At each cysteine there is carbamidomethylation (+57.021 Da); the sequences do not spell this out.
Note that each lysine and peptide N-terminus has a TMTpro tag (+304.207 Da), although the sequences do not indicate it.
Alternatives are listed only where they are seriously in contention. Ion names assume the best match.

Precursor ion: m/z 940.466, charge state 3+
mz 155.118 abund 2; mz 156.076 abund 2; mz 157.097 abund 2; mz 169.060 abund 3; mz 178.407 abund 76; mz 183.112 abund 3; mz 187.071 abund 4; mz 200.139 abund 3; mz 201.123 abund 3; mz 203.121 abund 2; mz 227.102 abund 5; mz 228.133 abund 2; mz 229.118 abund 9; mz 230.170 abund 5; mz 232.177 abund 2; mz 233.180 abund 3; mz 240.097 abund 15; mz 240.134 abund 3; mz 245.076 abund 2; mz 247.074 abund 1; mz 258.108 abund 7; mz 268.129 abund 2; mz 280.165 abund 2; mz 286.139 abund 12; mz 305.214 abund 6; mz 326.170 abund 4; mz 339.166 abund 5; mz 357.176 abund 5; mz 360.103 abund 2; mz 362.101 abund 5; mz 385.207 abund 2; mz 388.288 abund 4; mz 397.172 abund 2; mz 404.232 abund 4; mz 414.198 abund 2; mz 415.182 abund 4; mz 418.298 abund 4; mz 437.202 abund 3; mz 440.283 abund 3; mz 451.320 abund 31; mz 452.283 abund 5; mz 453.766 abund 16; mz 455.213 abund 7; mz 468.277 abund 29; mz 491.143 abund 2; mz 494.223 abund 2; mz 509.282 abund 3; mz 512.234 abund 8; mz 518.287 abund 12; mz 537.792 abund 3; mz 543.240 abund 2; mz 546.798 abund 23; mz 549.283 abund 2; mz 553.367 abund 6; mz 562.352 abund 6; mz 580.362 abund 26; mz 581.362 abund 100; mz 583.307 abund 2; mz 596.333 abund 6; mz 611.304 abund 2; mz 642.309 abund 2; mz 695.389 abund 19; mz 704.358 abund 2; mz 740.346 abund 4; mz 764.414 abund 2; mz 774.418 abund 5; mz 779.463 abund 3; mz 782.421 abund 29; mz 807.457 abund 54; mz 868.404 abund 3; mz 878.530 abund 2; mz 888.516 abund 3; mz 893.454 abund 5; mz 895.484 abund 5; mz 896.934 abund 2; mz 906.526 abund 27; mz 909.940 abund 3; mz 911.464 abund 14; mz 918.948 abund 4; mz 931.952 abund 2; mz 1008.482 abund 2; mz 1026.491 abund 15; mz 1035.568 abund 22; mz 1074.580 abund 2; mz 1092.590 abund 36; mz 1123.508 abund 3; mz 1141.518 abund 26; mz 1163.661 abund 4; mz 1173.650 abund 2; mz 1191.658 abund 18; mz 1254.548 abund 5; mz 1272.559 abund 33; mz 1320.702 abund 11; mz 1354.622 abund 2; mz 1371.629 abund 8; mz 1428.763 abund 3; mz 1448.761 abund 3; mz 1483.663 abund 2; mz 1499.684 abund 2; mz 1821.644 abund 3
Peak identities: y1 451.320; y2 580.362; y3 695.389; y4 782.421; y5 911.464; y6 1026.491; y7 1141.518; y8 1272.559; y9 1371.629; y10 1499.684; b1 468.277; b2 581.362; b4 807.457; b5 906.526; b6 1035.568; b7 1092.590; b8 1191.658; b9 1320.702; b10 1448.761; y2-H2O 562.352; y4-H2O 764.414; y5-H2O 893.454; y6-H2O 1008.482; y7-H2O 1123.508; y8-H2O 1254.548; b5-H2O 888.516; b7-H2O 1074.580; b8-H2O 1173.650; a1 440.283; a2 553.367; a4 779.463; a5 878.530; a8 1163.661; int GV 157.097; int EG-H2O 169.060; int EG 187.071; int QV-CO 200.139; int EV-CO 201.123; int PE 227.102; int QV 228.133; int EV 229.118; int EQ-H2O 240.097; int DE 245.076; int MD 247.074; int EQ 258.108; int VEG-H2O 268.129; int VEG 286.139; int PEV 326.170; int VEQ-H2O 339.166; int VEQ 357.176; int DDE 360.103; int MDD 362.101; int VEGV 385.207; int GVEQ 414.198; int EVEG 415.182; int PEVE 455.213; int MDDE 491.143; int PEVEG 512.234; int PEVEGV 611.304; cleaved tag 305.214
ID: YIPEVEGVEQVMDDESDEK
Match confidence: 99%
Close rivals: none in contention
Elemental formula: C109[13C]14H193N23[15N]4O45S
Monoisotopic mass: 2818.3716 Da
Share of listed intensity explained: 74%
Backbone bonds with an ion: 17 of 18
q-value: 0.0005
From protein: NFU1 iron-sulfur cluster scaffold homolog, mitochondrial (NFU1, Q9UMS0)
Protein positions: 231-249
Taxon: Homo sapiens
Precursor neutral mass: 2818.376 Da
Termini: one end was not made by the enzyme

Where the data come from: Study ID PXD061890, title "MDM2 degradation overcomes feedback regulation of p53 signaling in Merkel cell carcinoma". Sample origin: Homo sapiens. Protease for the digest: trypsin. Instrument and fragmentation method: Orbitrap Fusion Lumos, HCD.